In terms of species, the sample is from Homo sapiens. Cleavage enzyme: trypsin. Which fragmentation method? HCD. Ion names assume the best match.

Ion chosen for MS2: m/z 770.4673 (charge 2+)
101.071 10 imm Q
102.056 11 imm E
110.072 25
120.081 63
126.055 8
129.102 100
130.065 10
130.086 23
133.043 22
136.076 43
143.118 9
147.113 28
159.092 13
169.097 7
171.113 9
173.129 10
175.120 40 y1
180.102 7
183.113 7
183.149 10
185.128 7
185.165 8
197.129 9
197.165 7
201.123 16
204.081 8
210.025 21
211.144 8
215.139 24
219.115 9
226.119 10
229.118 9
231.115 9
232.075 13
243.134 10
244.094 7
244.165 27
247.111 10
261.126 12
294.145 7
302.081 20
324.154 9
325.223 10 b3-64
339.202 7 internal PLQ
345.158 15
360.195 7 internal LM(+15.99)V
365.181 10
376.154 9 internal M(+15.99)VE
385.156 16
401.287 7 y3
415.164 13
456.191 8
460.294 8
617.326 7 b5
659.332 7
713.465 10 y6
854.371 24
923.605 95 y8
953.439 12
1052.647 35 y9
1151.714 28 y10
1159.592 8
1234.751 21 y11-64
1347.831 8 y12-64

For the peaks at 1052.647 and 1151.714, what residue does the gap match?
The gap amounts to 99.067; the matching residue is valine (V) at residue mass 99.068.

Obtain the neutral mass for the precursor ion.
The calculation (m/z − 1.00728) × 2 returns 1538.920 Da.

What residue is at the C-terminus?
Arginine, R.

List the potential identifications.
KLM(+15.99)VEPLQAILIR - 99%

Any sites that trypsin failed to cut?
1, namely after K1.

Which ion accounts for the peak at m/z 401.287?
m/z 401.287 is identified as y3, representing the last 3 residues (LIR), charge 1+.

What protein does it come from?
Cullin-2 (CUL2, Q13617), residues 149 to 161.

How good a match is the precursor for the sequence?
m/z (calc) = 770.4682; error = -1.2 ppm.